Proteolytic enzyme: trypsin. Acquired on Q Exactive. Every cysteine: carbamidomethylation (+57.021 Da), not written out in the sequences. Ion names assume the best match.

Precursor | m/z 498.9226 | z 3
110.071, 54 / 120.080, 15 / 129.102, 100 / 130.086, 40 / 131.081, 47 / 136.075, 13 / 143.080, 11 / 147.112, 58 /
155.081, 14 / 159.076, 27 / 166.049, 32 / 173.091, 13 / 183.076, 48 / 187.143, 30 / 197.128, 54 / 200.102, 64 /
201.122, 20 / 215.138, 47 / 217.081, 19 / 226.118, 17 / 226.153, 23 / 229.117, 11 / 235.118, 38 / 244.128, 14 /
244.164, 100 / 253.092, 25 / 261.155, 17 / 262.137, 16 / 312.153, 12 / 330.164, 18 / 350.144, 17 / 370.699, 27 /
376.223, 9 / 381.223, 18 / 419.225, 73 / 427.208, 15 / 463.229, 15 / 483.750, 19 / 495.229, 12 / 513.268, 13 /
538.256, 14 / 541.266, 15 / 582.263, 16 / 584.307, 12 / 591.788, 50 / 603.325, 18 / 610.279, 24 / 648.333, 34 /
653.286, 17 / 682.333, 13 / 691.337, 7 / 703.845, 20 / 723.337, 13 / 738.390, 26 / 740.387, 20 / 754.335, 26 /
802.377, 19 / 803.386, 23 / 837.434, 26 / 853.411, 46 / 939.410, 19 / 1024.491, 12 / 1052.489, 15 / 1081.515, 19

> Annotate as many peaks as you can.
y1 +K = 147.11; y2 +P = 244.16; y3 +H = 381.22; y6 +KND = 738.39; y7 +D = 853.41; y7^2 = 427.21; y8^2 +I = 483.75; y9 +D = 1081.52; y9^2 = 541.27; y10^2 +T = 591.79; y11^2 +L = 648.33; b2 +AQ = 200.10; y1-H2O = 129.10; y1-NH3 = 130.09; y2-H2O = 226.15; y12-NH3^2 = 703.85; b2-NH3 = 183.08; int LTD-H2O = 312.15; int LTD = 330.16; int DHP = 350.14; int KNDH = 495.23; H immonium = 110.07

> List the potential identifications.
AQLTDIDKNDHPK, probability 0.99

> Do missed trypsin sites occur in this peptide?
1 missed, following K8.

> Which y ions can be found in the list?
y1, y2, y3, y6, y7, y8, y9, y10 and y11.

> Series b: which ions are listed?
b2.